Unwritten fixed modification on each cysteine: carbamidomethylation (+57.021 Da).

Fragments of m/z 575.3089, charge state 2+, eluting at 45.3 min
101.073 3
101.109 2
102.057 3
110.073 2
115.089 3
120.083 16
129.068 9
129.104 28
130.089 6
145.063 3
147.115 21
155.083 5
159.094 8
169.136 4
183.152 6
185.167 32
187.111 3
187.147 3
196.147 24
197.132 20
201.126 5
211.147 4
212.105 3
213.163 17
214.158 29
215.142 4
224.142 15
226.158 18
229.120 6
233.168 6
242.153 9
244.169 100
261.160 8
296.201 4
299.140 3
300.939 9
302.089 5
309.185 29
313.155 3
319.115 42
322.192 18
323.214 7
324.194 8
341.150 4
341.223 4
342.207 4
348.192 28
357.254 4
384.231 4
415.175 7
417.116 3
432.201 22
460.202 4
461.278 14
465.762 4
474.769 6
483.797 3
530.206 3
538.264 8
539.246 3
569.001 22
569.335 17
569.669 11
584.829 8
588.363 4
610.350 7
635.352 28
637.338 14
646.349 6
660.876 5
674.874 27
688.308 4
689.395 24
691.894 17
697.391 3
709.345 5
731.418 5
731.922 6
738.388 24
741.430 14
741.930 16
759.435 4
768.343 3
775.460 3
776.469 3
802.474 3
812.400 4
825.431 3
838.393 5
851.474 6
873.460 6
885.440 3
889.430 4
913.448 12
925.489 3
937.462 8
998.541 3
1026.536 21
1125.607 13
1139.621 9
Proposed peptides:
1. SGGPLTVTDFR (0.90)
Modified residues: none
Chemical formula: C50H80N14O17
Theoretical neutral mass: 1148.5826 Da
Precursor mass error: +18.0 ppm
Source protein: Polysaccharide biosynthesis protein (CKN69_01930, A0A2R7ZYX8)
Residues: 463-473
Organism: Carnobacterium divergens
Order not fixed by the main ion series: S1-G2, T8-D9, F10-R11
Annotated peaks: 120.083 imm(F), 145.063 b2, 299.140 b4, 322.192 y2, 465.762 y8-H2O++, 474.769 y8++, 538.264 y4, 637.338 y5, 738.388 y6, 851.474 y7

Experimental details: Sample conditions: material: bacterial cells; medium: meat simulation medium; time: exponential growth phase. The peptides come from proteins digested with trypsin. Which instrument and fragmentation? Q Exactive HF-X and HCD.